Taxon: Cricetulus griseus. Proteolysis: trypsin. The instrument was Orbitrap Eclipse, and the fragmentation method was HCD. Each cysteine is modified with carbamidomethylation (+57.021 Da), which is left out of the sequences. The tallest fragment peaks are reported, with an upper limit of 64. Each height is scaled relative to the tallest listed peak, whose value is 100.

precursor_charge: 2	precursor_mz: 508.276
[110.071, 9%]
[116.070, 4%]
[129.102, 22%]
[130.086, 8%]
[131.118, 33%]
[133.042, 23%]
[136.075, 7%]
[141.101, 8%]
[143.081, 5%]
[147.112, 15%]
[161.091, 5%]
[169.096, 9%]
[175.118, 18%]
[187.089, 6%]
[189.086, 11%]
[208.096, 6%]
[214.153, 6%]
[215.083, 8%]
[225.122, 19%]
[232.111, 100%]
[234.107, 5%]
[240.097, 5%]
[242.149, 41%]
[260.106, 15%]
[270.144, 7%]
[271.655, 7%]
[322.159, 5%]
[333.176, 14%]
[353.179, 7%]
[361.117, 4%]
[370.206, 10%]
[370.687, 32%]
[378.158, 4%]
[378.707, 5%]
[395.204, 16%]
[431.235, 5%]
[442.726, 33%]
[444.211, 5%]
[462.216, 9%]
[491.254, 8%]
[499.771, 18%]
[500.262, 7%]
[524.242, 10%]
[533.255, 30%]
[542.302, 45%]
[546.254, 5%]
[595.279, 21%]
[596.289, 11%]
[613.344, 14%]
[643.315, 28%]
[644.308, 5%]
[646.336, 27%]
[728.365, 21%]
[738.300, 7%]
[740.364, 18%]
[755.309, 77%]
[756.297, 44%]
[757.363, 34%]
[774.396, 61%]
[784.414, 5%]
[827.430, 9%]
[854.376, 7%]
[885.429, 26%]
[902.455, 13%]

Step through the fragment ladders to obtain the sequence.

For precursor m/z 508.276 and charge 2+: neutral mass 1014.537 Da.

y ladder, read from the C-terminal end, beginning with water plus a proton (19.018):
y1 147.112: +128.094 = K
y ion 333.176: +186.064 = perhaps W, or A + D, or E + G (order unknown)
y ion 462.216: +129.040 = E
y ion 533.255: +71.039 = A
y ion 646.336: +113.081 = L/I
y ion 774.396: +128.060 = Q
y ion 902.455: +128.059 = Q
Delta mass, final y ion to intact peptide (MH+): 113.09 = L/I

Here is the b series, read from the N-terminus and starting from a proton (1.007):
b2 242.149: +241.142 = perhaps L/I + Q (order unknown)
b3 370.206: +128.057 = Q

Sequence with mass gaps: LQQLAE(186.064 Da)K. L = Leu or Ile.

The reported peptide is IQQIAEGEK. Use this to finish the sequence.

186.064 Da is GE, whose residues add up to 186.064.
Peptide mass: 1014.535 Da (calculated).

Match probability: 90%
Ions assigned: 129.102 [y(1)-H2O], 130.086 [y(1)-NH3], 147.112 [y(1)], 214.153 [a(2)], 225.122 [b(2)-NH3], 242.149 [b(2)], 333.176 [y(3)], 353.179 [b(3)-NH3], 370.206 [b(3)], 442.726 [y(8)-H2O++], 444.211 [y(4)-H2O], 462.216 [y(4)], 533.255 [y(5)], 646.336 [y(6)], 757.363 [y(7)-NH3], 774.396 [y(7)], 885.429 [y(8)-NH3], 902.455 [y(8)]